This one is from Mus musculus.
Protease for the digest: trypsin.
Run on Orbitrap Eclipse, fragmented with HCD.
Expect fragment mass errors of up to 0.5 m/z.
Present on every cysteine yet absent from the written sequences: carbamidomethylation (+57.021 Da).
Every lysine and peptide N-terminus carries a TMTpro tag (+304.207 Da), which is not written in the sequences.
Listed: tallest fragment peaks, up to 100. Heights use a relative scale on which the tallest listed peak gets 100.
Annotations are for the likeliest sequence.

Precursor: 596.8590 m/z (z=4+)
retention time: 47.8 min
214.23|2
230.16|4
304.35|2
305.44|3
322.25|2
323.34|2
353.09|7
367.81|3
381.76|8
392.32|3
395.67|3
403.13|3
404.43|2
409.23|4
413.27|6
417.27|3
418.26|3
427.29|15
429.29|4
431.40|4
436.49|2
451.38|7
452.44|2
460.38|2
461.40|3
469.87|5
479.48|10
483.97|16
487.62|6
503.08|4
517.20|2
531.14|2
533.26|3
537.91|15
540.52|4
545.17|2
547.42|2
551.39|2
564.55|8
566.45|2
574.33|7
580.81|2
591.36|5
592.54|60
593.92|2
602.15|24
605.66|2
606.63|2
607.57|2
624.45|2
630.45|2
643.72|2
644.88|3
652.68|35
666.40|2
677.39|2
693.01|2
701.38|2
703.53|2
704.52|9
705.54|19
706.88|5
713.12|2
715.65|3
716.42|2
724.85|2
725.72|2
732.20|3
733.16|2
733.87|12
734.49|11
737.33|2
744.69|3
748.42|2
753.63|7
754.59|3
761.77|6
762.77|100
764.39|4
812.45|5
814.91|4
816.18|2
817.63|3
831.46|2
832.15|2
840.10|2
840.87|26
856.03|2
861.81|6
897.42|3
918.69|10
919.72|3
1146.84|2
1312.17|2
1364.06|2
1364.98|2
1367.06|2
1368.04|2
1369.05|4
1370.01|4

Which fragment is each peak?
762.77 (y11^2 or b5), 652.68 (y9^2), 840.87 (y13^2), 602.15 (y8^2), 705.54 (b4), 483.97 (y10-18^3), 537.91 (y7^2), 733.87 (y10^2), 479.48 (b2), 918.69 (b7), 704.52 (y4), 381.76 (b5^2), 564.55 (a3), 861.81 (b6), 461.40 (b2-18), 744.69 (b5-18), 919.72 (b7 iso1), 392.32 (b1), 607.57 (y3)

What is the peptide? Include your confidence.
SSLIGVGYTQTLRPGVK
Posterior probability: 0.99